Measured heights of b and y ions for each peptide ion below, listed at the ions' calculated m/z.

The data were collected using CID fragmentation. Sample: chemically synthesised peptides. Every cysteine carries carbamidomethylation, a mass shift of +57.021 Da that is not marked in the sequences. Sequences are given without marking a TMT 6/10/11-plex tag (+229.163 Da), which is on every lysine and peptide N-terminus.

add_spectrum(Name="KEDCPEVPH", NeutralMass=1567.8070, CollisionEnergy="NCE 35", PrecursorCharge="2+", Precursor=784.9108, peaks=[(253.130, 0.110, "y2"), (352.198, 0.020, "y3"), (427.179, 0.010, "y7++"), (481.241, 0.040, "y4"), (496.268, 0.050, "b4++"), (544.794, 0.020, "b5++"), (578.293, 0.040, "y5"), (587.428, 0.060, "b1"), (609.315, 0.430, "b6++"), (658.850, 1.000, "b7++"), (707.376, 0.300, "b8++"), (716.471, 0.230, "b2"), (738.324, 0.360, "y6"), (831.498, 0.600, "b3"), (853.351, 0.020, "y7"), (982.393, 0.010, "y8"), (991.528, 0.050, "b4"), (1088.581, 0.020, "b5"), (1217.624, 0.110, "b6"), (1316.692, 0.840, "b7"), (1413.745, 0.080, "b8")])

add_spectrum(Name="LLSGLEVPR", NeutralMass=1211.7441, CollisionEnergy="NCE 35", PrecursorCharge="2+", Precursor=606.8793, peaks=[(175.119, 0.060, "y1"), (272.172, 0.130, "y2"), (335.698, 0.030, "y6++"), (343.254, 0.340, "b1"), (371.240, 0.630, "y3"), (456.338, 0.240, "b2"), (500.283, 0.040, "y4"), (543.370, 0.140, "b3"), (600.392, 0.080, "b4"), (613.367, 0.020, "y5"), (670.388, 0.140, "y6"), (713.476, 0.160, "b5"), (757.420, 0.340, "y7"), (842.518, 1.000, "b6"), (870.504, 0.480, "y8"), (941.587, 0.510, "b7"), (1038.640, 0.070, "b8")])

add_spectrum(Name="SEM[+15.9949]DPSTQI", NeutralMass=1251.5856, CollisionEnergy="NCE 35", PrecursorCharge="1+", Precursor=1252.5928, peaks=[(446.245, 0.081, "b2"), (545.293, 0.020, "y5"), (593.280, 0.030, "b3"), (708.307, 1.000, "b4"), (805.360, 0.010, "b5"), (892.392, 0.061, "b6"), (993.440, 0.081, "b7"), (1121.498, 0.273, "b8")])

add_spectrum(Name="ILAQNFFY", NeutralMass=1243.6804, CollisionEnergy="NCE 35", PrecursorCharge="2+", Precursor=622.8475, peaks=[(329.150, 0.405, "y2"), (343.254, 0.054, "b1"), (456.338, 0.054, "b2"), (476.218, 0.054, "y3"), (527.375, 0.054, "b3"), (590.261, 0.081, "y4"), (655.434, 0.108, "b4"), (718.320, 0.027, "y5"), (769.477, 0.189, "b5"), (789.357, 0.027, "y6"), (902.441, 0.054, "y7"), (916.545, 1.000, "b6"), (1063.614, 0.108, "b7")])

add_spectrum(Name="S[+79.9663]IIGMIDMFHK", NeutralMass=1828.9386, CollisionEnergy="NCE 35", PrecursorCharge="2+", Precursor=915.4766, peaks=[(376.276, 0.220, "y1"), (397.169, 0.060, "b1"), (510.253, 0.040, "b2"), (513.335, 0.120, "y2"), (604.312, 0.020, "y8++"), (623.337, 0.130, "b3"), (660.403, 0.090, "y3"), (680.358, 0.040, "b4"), (717.396, 0.030, "y10++"), (727.842, 1.000, "b10++"), (791.444, 0.380, "y4"), (811.399, 0.070, "b5"), (906.471, 0.130, "y5"), (924.483, 0.030, "b6"), (1019.555, 0.110, "y6"), (1039.510, 0.200, "b7"), (1150.595, 0.060, "y7"), (1170.550, 0.040, "b8"), (1207.616, 0.270, "y8"), (1317.619, 0.030, "b9"), (1320.701, 0.150, "y9"), (1433.785, 0.100, "y10"), (1454.677, 0.070, "b10")])

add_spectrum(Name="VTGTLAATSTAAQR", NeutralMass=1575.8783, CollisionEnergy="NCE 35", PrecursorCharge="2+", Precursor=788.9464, peaks=[(303.178, 0.050, "y2"), (329.239, 0.250, "b1"), (374.215, 0.030, "y3"), (403.212, 0.020, "y8++"), (430.286, 0.120, "b2"), (445.252, 0.100, "y4"), (487.308, 0.110, "b3"), (545.796, 0.020, "y11++"), (546.299, 0.140, "y5"), (574.307, 0.020, "y12++"), (588.355, 0.270, "b4"), (624.831, 0.040, "y13++"), (633.331, 0.230, "y6"), (701.440, 0.510, "b5"), (734.379, 0.280, "y7"), (772.477, 0.520, "b6"), (805.416, 0.260, "y8"), (843.514, 0.310, "b7"), (876.453, 0.530, "y9"), (944.561, 0.110, "b8"), (989.537, 0.310, "y10"), (1031.593, 0.060, "b9"), (1090.585, 0.290, "y11"), (1132.641, 0.080, "b10"), (1147.607, 0.340, "y12"), (1203.678, 0.120, "b11"), (1248.654, 1.000, "y13"), (1274.715, 0.080, "b12"), (1402.774, 0.150, "b13")])

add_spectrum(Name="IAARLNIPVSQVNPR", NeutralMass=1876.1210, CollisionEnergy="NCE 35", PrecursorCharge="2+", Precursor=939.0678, peaks=[(272.172, 0.080, "y2"), (343.254, 0.180, "b1"), (386.215, 0.050, "y3"), (414.291, 0.160, "b2"), (485.283, 0.200, "y4"), (491.324, 0.020, "b7++"), (539.850, 0.040, "b8++"), (589.385, 0.070, "b9++"), (613.342, 0.060, "y5"), (632.901, 0.030, "b10++"), (641.430, 0.290, "b4"), (696.907, 0.540, "y12++"), (700.374, 0.110, "y6"), (732.426, 0.120, "y13++"), (746.464, 0.330, "b12++"), (754.514, 0.060, "b5"), (767.944, 0.090, "y14++"), (799.442, 0.060, "y7"), (803.486, 0.990, "b13++"), (852.012, 0.570, "b14++"), (868.557, 0.280, "b6"), (896.495, 1.000, "y8"), (981.641, 0.340, "b7"), (1009.579, 0.250, "y9"), (1078.693, 0.030, "b8"), (1123.622, 0.300, "y10"), (1177.762, 0.170, "b9"), (1236.706, 0.540, "y11"), (1264.794, 0.110, "b10"), (1392.807, 0.130, "y12"), (1463.844, 0.140, "y13"), (1491.921, 0.180, "b12"), (1534.881, 0.010, "y14"), (1605.964, 0.460, "b13"), (1703.017, 0.160, "b14")])